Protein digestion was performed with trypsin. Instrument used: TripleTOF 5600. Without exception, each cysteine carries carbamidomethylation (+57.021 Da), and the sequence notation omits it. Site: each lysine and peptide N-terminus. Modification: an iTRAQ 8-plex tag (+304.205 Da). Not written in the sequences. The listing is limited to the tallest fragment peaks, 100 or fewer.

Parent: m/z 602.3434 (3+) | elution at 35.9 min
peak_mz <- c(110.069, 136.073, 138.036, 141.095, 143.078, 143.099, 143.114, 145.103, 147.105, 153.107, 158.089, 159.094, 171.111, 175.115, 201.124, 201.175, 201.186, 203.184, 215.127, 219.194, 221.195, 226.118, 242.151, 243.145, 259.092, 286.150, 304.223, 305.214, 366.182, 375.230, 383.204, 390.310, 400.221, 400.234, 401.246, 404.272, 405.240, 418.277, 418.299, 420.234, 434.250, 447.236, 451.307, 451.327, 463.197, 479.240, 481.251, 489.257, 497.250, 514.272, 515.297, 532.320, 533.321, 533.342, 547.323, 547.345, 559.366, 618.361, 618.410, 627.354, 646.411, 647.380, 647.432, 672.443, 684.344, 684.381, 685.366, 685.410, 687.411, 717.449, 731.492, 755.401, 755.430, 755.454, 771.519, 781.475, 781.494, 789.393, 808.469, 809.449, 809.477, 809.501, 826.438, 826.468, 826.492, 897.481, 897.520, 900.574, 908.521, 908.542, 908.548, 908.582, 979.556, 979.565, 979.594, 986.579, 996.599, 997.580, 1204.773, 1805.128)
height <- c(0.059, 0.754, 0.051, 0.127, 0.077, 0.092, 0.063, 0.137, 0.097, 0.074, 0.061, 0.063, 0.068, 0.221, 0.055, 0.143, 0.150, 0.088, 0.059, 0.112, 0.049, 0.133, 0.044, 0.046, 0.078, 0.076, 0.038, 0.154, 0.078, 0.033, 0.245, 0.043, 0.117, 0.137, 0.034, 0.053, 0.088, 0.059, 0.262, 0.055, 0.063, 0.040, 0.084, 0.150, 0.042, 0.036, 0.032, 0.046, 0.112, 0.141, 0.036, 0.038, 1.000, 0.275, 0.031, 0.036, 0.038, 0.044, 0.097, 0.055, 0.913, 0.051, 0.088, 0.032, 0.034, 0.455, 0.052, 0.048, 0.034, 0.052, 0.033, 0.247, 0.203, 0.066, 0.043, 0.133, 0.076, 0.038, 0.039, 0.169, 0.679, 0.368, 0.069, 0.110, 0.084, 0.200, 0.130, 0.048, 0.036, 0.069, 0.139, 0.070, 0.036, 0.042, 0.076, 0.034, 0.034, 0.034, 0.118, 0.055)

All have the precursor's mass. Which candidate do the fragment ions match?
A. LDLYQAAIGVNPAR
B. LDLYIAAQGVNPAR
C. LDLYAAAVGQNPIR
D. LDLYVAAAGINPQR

Option D. b and y ions with a match: 4 for A, 4 for B, 6 for C and 13 for D.

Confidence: 0.99
Ions assigned: 533.321: b2, 646.411: b3, 136.073: imm Y, 809.477: b4, 684.381: y6, 418.299: b1, 383.204: y3-NH3, 755.430: y7, 897.481: y9, 305.214: tag ion, 514.272: y4, 400.234: y3, 781.475: a4, 226.118: PQ internal, 497.250: y4-NH3, 618.410: a3, 286.150: y2-NH3, 826.438: y8, 908.542: b5, 171.111: VA internal, 627.354: y5, 685.366: y13-H2O^2, 242.151: VAA internal, 979.565: b6